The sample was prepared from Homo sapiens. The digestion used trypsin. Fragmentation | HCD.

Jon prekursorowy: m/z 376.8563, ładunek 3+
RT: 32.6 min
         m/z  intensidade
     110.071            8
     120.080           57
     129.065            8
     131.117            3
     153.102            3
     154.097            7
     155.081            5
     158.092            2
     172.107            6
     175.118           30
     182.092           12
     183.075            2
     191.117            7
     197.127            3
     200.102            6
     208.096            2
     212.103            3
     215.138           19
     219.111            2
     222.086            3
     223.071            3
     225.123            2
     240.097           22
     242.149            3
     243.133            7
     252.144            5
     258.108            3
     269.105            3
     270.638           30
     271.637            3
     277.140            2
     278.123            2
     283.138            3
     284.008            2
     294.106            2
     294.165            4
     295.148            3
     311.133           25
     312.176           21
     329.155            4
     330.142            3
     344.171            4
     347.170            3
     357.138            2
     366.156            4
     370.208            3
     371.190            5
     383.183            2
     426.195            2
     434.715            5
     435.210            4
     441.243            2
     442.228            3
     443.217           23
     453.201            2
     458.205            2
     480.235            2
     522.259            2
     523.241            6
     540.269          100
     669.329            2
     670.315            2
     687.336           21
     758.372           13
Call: IQ(+0.98)QAFPMHR - moderate, 75% / IQQ(+0.98)AFPMHR - very weak, 20%
Same sequence; the site is what is uncertain.
Protein: tRNA (adenine(37)-N6)-methyltransferase (TRMO, Q9BU70) | Species: Homo sapiens | Measured neutral mass: 1127.547 Da
Identified fragments (best match):
110.071 Imm-H
120.080 Imm-F
158.092 y1-NH3
172.107 internal QA-CO
175.118 y1
191.117 internal AF-CO
200.102 internal QA
215.138 a2
219.111 internal AF
225.123 b2-H2O
243.133 b2
258.108 internal Q(+0.98)Q
269.105 internal MH
270.638 y4^2+
294.165 y2-H2O
295.148 y2-NH3
312.176 y2
344.171 y5^2+
347.170 internal QAF
366.156 internal PMH
371.190 b3
426.195 y3-NH3
435.210 y7-NH3^2+
442.228 b4
443.217 y3
522.259 y4-H2O
523.241 y4-NH3
540.269 y4
670.315 y5-NH3
687.336 y5
758.372 y6